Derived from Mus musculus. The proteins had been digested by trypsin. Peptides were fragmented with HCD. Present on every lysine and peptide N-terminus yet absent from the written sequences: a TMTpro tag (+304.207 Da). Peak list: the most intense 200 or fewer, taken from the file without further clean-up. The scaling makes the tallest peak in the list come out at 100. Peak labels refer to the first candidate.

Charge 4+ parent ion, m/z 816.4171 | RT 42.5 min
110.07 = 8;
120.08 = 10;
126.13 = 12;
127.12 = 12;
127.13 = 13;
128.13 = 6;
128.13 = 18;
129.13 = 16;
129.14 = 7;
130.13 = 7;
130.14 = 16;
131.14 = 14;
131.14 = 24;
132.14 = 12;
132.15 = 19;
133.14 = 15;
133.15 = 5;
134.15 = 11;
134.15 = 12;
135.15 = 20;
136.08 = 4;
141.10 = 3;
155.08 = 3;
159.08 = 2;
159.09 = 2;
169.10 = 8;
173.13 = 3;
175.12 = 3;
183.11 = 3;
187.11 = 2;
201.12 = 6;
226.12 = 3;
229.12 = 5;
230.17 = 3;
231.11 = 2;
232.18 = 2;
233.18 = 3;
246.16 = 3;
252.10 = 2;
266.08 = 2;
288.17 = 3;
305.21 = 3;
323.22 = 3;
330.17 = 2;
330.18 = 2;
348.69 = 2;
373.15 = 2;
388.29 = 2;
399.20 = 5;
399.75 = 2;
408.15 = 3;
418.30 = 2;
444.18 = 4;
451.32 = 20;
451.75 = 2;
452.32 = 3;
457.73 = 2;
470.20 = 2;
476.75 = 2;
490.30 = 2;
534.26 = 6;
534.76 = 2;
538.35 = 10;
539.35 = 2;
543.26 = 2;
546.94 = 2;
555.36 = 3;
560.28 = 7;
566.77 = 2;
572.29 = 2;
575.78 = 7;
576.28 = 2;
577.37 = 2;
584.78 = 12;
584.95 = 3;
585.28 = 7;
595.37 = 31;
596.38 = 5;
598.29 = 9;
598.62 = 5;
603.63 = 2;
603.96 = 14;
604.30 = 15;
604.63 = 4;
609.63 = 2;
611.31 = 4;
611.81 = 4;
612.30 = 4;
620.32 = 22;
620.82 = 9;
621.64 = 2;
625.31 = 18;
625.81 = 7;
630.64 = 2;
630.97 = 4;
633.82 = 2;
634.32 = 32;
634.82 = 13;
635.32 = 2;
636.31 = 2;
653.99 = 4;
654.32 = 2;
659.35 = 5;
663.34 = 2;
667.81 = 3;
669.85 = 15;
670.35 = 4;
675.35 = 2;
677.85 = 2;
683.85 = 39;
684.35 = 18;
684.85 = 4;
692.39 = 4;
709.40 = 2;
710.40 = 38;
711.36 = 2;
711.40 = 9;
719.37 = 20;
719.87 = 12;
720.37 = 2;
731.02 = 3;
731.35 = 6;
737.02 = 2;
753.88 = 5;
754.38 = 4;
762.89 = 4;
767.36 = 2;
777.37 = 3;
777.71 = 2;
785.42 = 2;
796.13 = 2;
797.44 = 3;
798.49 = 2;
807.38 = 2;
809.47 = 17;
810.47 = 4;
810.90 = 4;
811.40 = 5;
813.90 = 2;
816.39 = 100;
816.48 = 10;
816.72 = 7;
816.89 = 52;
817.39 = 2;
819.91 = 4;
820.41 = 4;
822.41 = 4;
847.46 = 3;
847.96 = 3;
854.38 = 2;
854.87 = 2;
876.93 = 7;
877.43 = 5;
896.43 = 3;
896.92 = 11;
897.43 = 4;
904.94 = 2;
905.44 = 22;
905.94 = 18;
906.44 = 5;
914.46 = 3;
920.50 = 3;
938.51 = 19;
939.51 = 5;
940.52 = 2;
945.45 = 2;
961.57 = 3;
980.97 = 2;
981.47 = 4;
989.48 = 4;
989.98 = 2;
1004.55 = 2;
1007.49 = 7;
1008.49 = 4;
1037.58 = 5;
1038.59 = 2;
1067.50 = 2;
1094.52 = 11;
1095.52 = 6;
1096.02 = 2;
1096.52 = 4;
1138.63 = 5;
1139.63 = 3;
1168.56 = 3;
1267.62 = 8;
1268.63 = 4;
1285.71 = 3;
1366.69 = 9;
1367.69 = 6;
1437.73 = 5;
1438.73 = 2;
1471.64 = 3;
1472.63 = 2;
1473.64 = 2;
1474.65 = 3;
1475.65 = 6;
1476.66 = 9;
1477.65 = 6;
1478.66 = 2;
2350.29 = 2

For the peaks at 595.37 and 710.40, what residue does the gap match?
Difference 115.03, in line with aspartate (D) (residue mass 115.03).

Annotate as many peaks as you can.
110.07 = imm(H); 120.08 = imm(F); 126.13 = reporter ion; 127.12 = reporter ion; 127.13 = reporter ion; 128.13 = reporter ion; 128.13 = reporter ion; 129.13 = reporter ion; 129.14 = reporter ion; 130.13 = reporter ion; 130.14 = reporter ion; 131.14 = reporter ion; 131.14 = reporter ion; 132.14 = reporter ion; 132.15 = reporter ion; 133.14 = reporter ion; 133.15 = reporter ion; 134.15 = reporter ion; 134.15 = reporter ion; 135.15 = reporter ion; 141.10 = int PA-CO; 155.08 = int GP; 159.08 = int AS; 169.10 = int PA; 173.13 = int TV-CO; 183.11 = int TV-H2O; 201.12 = int TV; 226.12 = int GPA; 229.12 = int VE; 305.21 = tag ion; 330.17 = int TVE; 373.15 = int SNNG; 418.30 = b1; 451.32 = y1; 452.32 = y1 M+1; 457.73 = b5++; 534.26 = b6++; 534.76 = b6++ M+1; 538.35 = y2; 539.35 = y2 M+1; 546.94 = b12+++; 555.36 = b2; 575.78 = b7-H2O++; 576.28 = b7-H2O++ M+1; 577.37 = y3-H2O; 584.78 = b7++; 584.95 = b13+++; 585.28 = b7++ M+1; 595.37 = y3; 596.38 = y3 M+1; 603.96 = b14+++; 604.30 = b14+++ M+1; 604.63 = b14+++ M+2; 625.31 = b8-H2O++; 625.81 = b8-H2O++ M+1; 634.32 = b8++; 634.82 = b8++ M+1; 635.32 = b8++ M+2; 636.31 = b15+++; 683.85 = b9++; 684.35 = b9++ M+1; 684.85 = b9++ M+2; 692.39 = y4-H2O; 710.40 = y4; 711.40 = y4 M+1; 719.37 = b10++; 719.87 = b10++ M+1; 720.37 = b10++ M+2; 753.88 = b11-H2O++; 754.38 = b11-H2O++ M+1; 762.89 = b11++; 809.47 = y5; 810.47 = y5 M+1; 810.90 = b12-H2O++; 811.40 = b12-NH3++; 819.91 = b12++; 820.41 = b12++ M+1; 876.93 = b13++; 877.43 = b13++ M+1; 896.92 = b14-NH3++; 897.43 = b14-NH3++ M+1; 905.44 = b14++; 905.94 = b14++ M+1; 906.44 = b14++ M+2; 914.46 = b5; 920.50 = y6-H2O; 938.51 = y6; 939.51 = y6 M+1; 940.52 = y6 M+2; 945.45 = b15-NH3++; 980.97 = b16-NH3++; 981.47 = b16-NH3++ M+1; 989.48 = b16++; 989.98 = b16++ M+1; 1037.58 = y7; 1038.59 = y7 M+1; 1067.50 = b6; 1138.63 = y8; 1139.63 = y8 M+1; 1168.56 = b7; 1267.62 = b8; 1268.63 = b8 M+1; 1285.71 = y9; 1366.69 = b9; 1367.69 = b9 M+1; 1437.73 = b10; 1438.73 = b10 M+1

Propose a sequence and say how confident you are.
LHDEDH[+15.9949]TVVASNNGPAFTVEVDGSK, high, 90%

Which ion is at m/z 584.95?
The peak at m/z 584.95 is assigned to b13+++, which represents the first 13 residues (LHDEDHTVVASNN), charge 3+.

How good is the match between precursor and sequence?
The expected m/z is 816.4173, making the error -0.2 ppm.

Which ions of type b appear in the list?
b1, b2, b5, b6, b7, b8, b9, b10, b11, b12, b13, b14, b15 and b16.

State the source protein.
Propionyl-CoA carboxylase alpha chain, mitochondrial (Pcca, Q91ZA3), residues 561 to 585.